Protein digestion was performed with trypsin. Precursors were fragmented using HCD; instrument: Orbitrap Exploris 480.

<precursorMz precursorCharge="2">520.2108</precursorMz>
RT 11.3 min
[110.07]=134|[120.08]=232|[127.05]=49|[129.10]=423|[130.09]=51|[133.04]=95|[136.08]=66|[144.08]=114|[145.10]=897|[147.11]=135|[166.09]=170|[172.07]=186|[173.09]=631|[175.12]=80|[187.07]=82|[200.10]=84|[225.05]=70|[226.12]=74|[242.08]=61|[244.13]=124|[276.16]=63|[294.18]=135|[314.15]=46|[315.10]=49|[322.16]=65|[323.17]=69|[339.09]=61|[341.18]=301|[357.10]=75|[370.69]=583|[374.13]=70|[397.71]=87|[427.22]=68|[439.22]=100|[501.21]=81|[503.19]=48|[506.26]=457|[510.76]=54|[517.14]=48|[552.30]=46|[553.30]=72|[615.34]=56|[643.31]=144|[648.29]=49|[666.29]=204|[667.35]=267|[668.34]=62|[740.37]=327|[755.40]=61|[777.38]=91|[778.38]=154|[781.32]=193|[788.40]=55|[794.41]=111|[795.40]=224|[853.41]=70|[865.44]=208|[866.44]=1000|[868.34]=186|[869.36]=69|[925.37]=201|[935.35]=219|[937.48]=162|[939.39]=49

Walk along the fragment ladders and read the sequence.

Taking the precursor at m/z 520.2108 with its charge of 2+, we get a neutral mass of 1038.407 Da.

The y series is read from the C-terminus and starts from water plus a proton (19.018):
y1 166.09: +147.07 = F
y2 294.18: +128.09 = K
y4 506.26: +212.08 = a gap, perhaps D + P
y5 666.29: +160.03 = C(+57.02)
y6 781.32: +115.03 = D
y7 868.34: +87.02 = S
y8 925.37: +57.03 = G
Between the last y ion and the whole peptide (MH+): 114.04 = N

b ladder, starting at 1.007 for a proton, read from the N-terminus:
b2 172.07: +171.06 = a gap, perhaps G + N
b4 374.13: +202.06 = a gap, perhaps A + M, or D + S

Partial sequence: NGSDC[Carbamidomethyl]{212.08}KF.

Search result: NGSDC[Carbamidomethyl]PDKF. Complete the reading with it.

212.08: PD, 212.080 by calculation
The peptide's calculated mass is 1038.408 Da.

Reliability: near certain, 99%
Ion assignments:
ion	m/z
immonium F	120.08
immonium C(cam)	133.04
a2	144.08
y1	166.09
b2	172.07
b3-NH3	242.08
y2	294.18
int(PDK)	341.18
b4-NH3	357.10
b4	374.13
int(C[Carbamidomethyl]PDK)	501.21
y4	506.26
b5-NH3	517.14
y5	666.29
y6	781.32
y7	868.34
y8	925.37